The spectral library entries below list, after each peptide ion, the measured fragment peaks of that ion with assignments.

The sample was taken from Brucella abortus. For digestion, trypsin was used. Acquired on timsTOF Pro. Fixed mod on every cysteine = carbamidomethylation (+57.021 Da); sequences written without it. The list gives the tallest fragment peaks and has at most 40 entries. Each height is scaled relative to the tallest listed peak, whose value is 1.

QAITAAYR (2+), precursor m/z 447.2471
244.630   0.05
268.167   0.08
268.174   0.08
317.191   0.06
321.155   0.12 [y2-NH3]
353.192   0.04
364.205   0.04
379.194   0.05
385.217   0.04
402.245   0.11
402.260   0.09
409.220   0.11 [y3]
423.206   0.04
428.216   0.05
438.241   0.23 [precursor-H2O(2+)]
470.235   0.07
471.221   0.16
480.258   0.63 [y4]
488.247   0.18
493.201   0.04
531.293   0.16
537.276   0.05
537.292   0.09
554.301   0.05
563.301   0.07 [y5-H2O]
569.264   0.04
581.260   0.07
581.306   1.00 [y5]
587.316   0.11
609.265   0.06
623.285   0.05
636.310   0.05
640.305   0.08
668.299   0.07
694.386   0.45 [y6]
764.415   0.11
765.431   0.17 [y7]
765.454   0.04
875.475   0.22
878.481   0.04
Confidence: very strong, 99%

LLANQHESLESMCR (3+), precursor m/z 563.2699
253.093   0.08
285.162   0.11
299.168   0.10
314.144   0.08 [internal-ANQ]
381.102   0.08
390.689   0.09
395.213   0.09
400.377   0.10
425.218   0.09
437.350   0.09
446.688   0.09
450.438   0.13
453.849   0.11
467.190   0.07
492.253   0.08
525.913   0.09
546.265   0.11
553.224   0.32 [y4]
574.743   0.10 [y9(2+)]
575.253   0.10
576.244   0.08
597.256   0.09
670.275   0.08
682.255   0.30 [y5]
682.277   0.15
710.235   0.11
722.806   0.13 [y12-NH3(2+)]
722.922   0.07
731.316   1.00 [y12(2+)]
736.805   0.08
745.448   0.11
779.345   0.10 [y13-NH3(2+)]
790.374   0.11
797.379   0.09
882.386   0.09 [y7]
884.367   0.08
1011.424   0.14 [y8]
1390.582   0.49 [y11]
1462.609   0.54
1574.707   0.62 [y13]
Confidence: very strong, 99%

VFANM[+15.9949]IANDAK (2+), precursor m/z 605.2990
219.149   0.14 [a2]
247.141   0.20
247.146   0.26 [b2]
268.162   0.08
293.127   0.08
301.116   0.09 [internal-AND]
318.183   0.18 [b3]
333.127   0.10
401.186   0.08
446.210   0.11 [internal-ANM[+15.9949]I]
446.716   0.13 [y8(2+)]
447.221   0.21 [y4]
480.194   0.12 [internal-FANM[+15.9949]]
483.229   0.19
496.263   0.09
511.227   0.10
515.261   0.21 [b5-CH4SO]
518.254   0.46 [y5]
532.262   0.09
537.257   0.09
547.247   0.18 [y10-NH3(2+)]
551.805   0.12
552.272   0.12
555.773   0.12 [y10(2+)]
556.266   0.19
573.297   0.11
588.289   0.10
596.799   0.16 [precursor-NH3(2+)]
597.288   0.20
631.338   0.37 [y6]
714.378   0.15 [y7-CH4SO]
778.376   0.15 [y7]
827.397   0.24
882.426   0.32
892.416   0.36 [y8]
899.457   0.73 [y9-CH4SO]
948.422   0.08
963.452   1.00 [y9]
1110.528   0.08 [y10]
1111.520   0.12
Confidence: very strong, 99%

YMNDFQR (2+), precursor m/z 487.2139
219.114   0.19
267.116   0.19 [a2]
271.111   0.06
295.110   0.18 [b2]
322.117   0.11
365.172   0.05
415.169   0.07
429.881   0.07
439.192   0.06
450.246   0.13 [y3]
455.253   0.05
460.216   0.05
461.532   0.05
468.210   0.05
476.715   0.05
478.276   0.05
492.250   0.05
497.237   0.07
514.202   0.09
515.985   0.06
538.568   0.05
565.275   0.17 [y4]
574.334   0.10
592.292   0.16
616.759   0.05
631.264   0.06
661.308   0.06 [y5-H2O]
662.295   0.16 [y5-NH3]
667.271   0.07
679.318   1.00 [y5]
687.812   0.05
690.298   0.05
711.350   0.09
729.355   0.10
760.393   0.15
793.324   0.05
793.340   0.07
810.359   0.61 [y6]
813.363   0.09
875.419   0.05
Confidence: very strong, 99%

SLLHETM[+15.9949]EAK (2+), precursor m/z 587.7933
219.160   0.10
260.130   0.19
368.712   0.10
380.196   0.26 [internal-LHE]
407.212   0.11
413.210   0.16
427.216   0.10
455.736   0.17
470.240   0.19
479.216   0.18 [b8(2+)]
482.246   0.10
487.274   0.13
487.784   0.12
504.251   0.17
540.274   0.18
555.793   0.51 [precursor-CH4SO(2+)]
556.829   0.19
580.306   0.32 [b5]
589.814   0.18
606.327   0.09
607.293   0.17
660.320   0.11 [y6-CH4SO]
681.360   0.20 [b6]
704.363   0.15
720.382   0.40
724.322   0.64 [y6]
732.392   0.16
733.408   0.16
746.365   0.11
797.380   0.26 [y7-CH4SO]
828.401   0.13 [b7]
860.459   0.26
861.382   1.00 [y7]
893.441   0.10 [b8-CH4SO]
910.462   0.14 [y8-CH4SO]
957.426   0.13 [b8]
974.472   0.38 [y8]
1155.615   0.26
1156.576   0.43
1174.594   0.93
Confidence: very strong, 99%